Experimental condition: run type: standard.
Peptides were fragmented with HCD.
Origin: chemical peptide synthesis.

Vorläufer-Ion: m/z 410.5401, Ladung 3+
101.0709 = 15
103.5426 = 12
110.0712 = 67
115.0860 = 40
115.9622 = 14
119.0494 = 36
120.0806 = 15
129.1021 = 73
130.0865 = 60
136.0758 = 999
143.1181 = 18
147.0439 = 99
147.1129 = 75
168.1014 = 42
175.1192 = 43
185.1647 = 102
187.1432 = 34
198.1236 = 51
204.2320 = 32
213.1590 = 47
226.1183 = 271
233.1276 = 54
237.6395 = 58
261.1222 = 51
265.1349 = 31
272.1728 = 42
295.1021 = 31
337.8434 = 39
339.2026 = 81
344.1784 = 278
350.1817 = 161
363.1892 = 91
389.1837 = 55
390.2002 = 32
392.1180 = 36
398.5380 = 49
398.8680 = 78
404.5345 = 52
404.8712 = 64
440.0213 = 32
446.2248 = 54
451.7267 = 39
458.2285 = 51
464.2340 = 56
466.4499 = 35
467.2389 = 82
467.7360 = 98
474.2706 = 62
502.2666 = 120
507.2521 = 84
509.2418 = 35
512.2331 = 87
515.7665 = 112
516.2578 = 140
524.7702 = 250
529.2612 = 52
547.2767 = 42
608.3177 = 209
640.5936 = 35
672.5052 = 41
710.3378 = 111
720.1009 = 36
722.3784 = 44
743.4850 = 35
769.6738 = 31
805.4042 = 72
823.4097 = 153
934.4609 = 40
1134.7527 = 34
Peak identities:
147.11: y1 +K
363.19: y3 +SE
464.23: y4 +T
261.12: b2 +YP
389.18: b3 +Q
502.27: b4 +I
129.10: y1-H2O
130.09: y1-NH3
446.22: y4-H2O
547.28: y5-H2O
710.34: y6-H2O
823.41: y7-H2O
524.77: y9-H2O²⁺
233.13: a2
474.27: a4
404.53: parent-H2O³⁺
404.87: parent-NH3³⁺
198.12: int. PQ-CO
226.12: int. PQ
339.20: int. PQI
101.07: immonium Q
136.08: immonium Y
What it could be:
  YPQIYTTSEK (99%)
Modified residues: none
Elemental formula: C56H84N12O19
Mass error: +0.7 ppm
Bond coverage: 6 of 9
Observed mass: 1228.598 Da